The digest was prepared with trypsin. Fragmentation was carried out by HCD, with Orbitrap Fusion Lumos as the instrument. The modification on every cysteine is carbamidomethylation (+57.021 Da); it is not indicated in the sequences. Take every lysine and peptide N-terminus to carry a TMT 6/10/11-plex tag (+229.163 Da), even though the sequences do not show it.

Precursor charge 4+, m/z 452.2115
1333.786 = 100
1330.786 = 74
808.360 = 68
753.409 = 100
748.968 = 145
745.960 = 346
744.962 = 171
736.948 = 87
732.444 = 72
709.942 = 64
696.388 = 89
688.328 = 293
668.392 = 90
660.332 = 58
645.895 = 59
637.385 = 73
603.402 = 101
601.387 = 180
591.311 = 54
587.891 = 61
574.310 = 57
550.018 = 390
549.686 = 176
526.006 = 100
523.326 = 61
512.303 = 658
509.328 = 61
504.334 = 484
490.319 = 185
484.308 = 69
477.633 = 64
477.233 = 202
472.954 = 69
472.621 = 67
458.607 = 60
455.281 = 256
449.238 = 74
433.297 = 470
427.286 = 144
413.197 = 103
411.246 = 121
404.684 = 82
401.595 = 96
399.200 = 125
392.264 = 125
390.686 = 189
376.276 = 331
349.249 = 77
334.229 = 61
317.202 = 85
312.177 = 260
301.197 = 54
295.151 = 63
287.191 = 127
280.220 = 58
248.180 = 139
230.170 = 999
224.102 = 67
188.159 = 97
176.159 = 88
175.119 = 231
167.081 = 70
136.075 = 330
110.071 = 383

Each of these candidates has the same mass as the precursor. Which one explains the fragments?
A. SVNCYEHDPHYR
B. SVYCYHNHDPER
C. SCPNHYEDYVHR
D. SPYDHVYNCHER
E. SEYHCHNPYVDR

C; SCPNHYEDYVHR.

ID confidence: confident, 99%
Annotated peaks: imm. H 110.07 | imm. Y 136.08 | y1 175.12 | whole tag 230.17 | y2-17 295.15 | y2 312.18 | b1 317.20 | b5-17^2 404.68 | y3 411.25 | b5^2 413.20 | a2 449.24 | b2 477.23 | y4 574.31 | a4 660.33 | b4 688.33 | b5-17 808.36